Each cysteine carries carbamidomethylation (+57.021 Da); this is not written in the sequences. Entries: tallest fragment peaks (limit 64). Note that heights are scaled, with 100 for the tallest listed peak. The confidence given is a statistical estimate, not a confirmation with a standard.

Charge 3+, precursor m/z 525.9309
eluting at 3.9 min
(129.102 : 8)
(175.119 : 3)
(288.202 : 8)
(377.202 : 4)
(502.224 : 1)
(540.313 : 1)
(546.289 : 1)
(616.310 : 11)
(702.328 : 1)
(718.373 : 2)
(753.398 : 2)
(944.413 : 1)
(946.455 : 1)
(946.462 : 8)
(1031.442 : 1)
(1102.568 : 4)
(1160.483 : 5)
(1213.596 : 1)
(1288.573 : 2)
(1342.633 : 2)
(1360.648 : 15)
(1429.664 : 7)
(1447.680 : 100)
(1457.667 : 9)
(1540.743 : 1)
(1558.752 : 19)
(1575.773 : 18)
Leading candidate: KSEERPMTAEELR, very strong
Mods: none
Intensity explained: 78%
Backbone bonds with an ion: 9 of 12
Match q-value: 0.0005
Precursor neutral mass: 1574.771 Da
Order not shown by the fragments: P6-M7, T8-A9
Explained peaks:
(129.102 : 8) "unknown"
(175.119 : 3) "y1"
(288.202 : 8) "y2"
(377.202 : 4) "unknown"
(502.224 : 1) "internal SEER"
(540.313 : 1) "unknown"
(546.289 : 1) "y4"
(616.310 : 11) "y10²⁺"
(702.328 : 1) "unknown"
(718.373 : 2) "y6"
(753.398 : 2) "unknown"
(944.413 : 1) "unknown"
(946.455 : 1) "unknown"
(946.462 : 8) "y8"
(1031.442 : 1) "unknown"
(1102.568 : 4) "y9"
(1160.483 : 5) "unknown"
(1213.596 : 1) "y10-H2O"
(1288.573 : 2) "b11"
(1342.633 : 2) "y11-H2O"
(1360.648 : 15) "y11"
(1429.664 : 7) "y12-H2O"
(1447.680 : 100) "y12"
(1457.667 : 9) "unknown"
(1540.743 : 1) "unknown"
(1558.752 : 19) "unknown"
(1575.773 : 18) "precursor"

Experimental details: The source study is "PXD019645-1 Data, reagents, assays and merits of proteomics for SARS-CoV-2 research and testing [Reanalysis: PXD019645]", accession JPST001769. Proteins were proteolysed with trypsin. Data acquired on Orbitrap Fusion Lumos.